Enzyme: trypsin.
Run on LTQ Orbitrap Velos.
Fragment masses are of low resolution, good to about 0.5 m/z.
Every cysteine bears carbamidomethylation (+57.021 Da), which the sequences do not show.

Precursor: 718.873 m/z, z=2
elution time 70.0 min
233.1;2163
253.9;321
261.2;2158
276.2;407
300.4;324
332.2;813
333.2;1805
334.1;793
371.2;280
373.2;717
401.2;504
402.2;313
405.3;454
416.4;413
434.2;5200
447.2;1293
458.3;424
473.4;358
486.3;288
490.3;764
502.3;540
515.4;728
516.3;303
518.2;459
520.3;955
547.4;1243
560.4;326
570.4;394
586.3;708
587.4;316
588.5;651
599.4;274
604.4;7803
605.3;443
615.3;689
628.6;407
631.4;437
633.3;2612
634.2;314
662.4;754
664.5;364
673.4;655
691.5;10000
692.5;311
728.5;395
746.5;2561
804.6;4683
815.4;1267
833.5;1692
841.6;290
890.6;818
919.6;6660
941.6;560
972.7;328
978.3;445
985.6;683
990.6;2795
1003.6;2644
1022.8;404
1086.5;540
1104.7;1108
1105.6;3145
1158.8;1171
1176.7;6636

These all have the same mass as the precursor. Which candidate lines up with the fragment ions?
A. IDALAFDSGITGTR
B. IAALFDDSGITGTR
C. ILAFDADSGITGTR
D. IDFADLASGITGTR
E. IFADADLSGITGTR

Option: E; peptide: IFADADLSGITGTR.

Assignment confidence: confident, 99%
Ions assigned: 276.2 [y2 +TR]; 333.2 [y3 +G]; 434.2 [y4 +T]; 547.4 [y5 +I]; 604.4 [y6 +G]; 691.5 [y7 +S]; 804.6 [y8 +L]; 919.6 [y9 +D]; 990.6 [y10 +A]; 1105.6 [y11 +D]; 1176.7 [y12 +A]; 662.4 [y13(2+) +F]; 261.2 [b2 +IF]; 332.2 [b3 +A]; 447.2 [b4 +D]; 518.2 [b5 +A]; 633.3 [b6 +D]; 746.5 [b7 +L]; 833.5 [b8 +S]; 890.6 [b9 +G]; 1003.6 [b10 +I]; 1104.7 [b11 +T]; 416.4 [y4-18]; 586.3 [y6-18]; 673.4 [y7-18]; 972.7 [y10-18]; 1158.8 [y12-18]; 615.3 [b6-18]; 728.5 [b7-18]; 815.4 [b8-18]; 985.6 [b10-18]; 1086.5 [b11-18]; 233.1 [a2]; 490.3 [a5]; 634.2 [b6 iso1]; 692.5 [y7 iso1]